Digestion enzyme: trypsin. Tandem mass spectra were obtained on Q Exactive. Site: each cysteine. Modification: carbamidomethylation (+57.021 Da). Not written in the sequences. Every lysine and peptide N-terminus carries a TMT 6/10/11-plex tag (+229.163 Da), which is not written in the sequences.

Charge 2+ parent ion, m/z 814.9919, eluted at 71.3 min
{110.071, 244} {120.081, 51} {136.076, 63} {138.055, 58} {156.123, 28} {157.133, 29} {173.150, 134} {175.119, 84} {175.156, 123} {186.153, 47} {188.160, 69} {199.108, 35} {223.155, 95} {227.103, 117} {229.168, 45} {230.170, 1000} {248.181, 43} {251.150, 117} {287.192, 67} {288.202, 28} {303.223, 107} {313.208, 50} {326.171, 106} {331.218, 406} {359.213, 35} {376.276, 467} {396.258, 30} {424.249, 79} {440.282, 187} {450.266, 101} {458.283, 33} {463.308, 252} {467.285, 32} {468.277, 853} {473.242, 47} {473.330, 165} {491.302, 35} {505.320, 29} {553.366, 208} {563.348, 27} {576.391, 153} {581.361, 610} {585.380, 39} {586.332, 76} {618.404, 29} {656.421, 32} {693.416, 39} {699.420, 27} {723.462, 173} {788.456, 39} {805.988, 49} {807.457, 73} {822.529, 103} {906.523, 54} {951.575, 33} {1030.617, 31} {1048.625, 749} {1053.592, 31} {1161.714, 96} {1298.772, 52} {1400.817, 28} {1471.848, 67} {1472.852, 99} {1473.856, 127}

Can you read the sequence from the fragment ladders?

Neutral mass 1627.969 Da (precursor m/z 814.9919, 2+).

y series, reading in from the C-terminus, initial value water plus a proton (19.018):
y1 376.276: +357.258 = K(+229.16)
y2 463.308: +87.032 = S
y3 576.391: +113.083 = L/I
y4 723.462: +147.071 = F
y5 822.529: +99.067 = V
y6 951.575: +129.046 = E
y7 1048.625: +97.050 = P
y8 1161.714: +113.089 = L/I
y9 1298.772: +137.058 = H
Intact peptide (MH+) less the final y ion: 330.20 = T with the terminal +229.16

Stepping through the b ions from the N-terminus, beginning from a proton (1.007):
b1 331.218: +330.211 = T with the terminal +229.16
b2 468.277: +137.059 = H
b3 581.361: +113.084 = L/I
b5 807.457: +226.096 = a gap, perhaps E + P
b6 906.523: +99.066 = V
b7 1053.592: +147.069 = F
Between the last b ion and the whole peptide (MH+ - H2O): 557.37 = a gap (residues unknown)

THLPEVFLSK matches; calculated mass 1627.970 Da. The steps do not tell L from I, so the letters chosen there are not shown by the ladders.

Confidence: 99%
Ion assignments:
- immonium H, 110.071
- immonium F, 120.081
- int PE-CO, 199.108
- int HL-CO, 223.155
- int PE, 227.103
- whole tag, 230.170
- int HL, 251.150
- a1+, 303.223
- int PEV, 326.171
- b1+, 331.218
- y1+, 376.276
- a2+, 440.282
- b2-H2O+, 450.266
- y2+, 463.308
- y6-H2O++, 467.285
- b2+, 468.277
- int PEVF, 473.242
- a3+, 553.366
- b3-H2O+, 563.348
- y3+, 576.391
- b3+, 581.361
- y4+, 723.462
- p-H2O++, 805.988
- b5+, 807.457
- y5+, 822.529
- b6+, 906.523
- y6+, 951.575
- y7-H2O+, 1030.617
- y7+, 1048.625
- b7+, 1053.592
- y8+, 1161.714
- y9+, 1298.772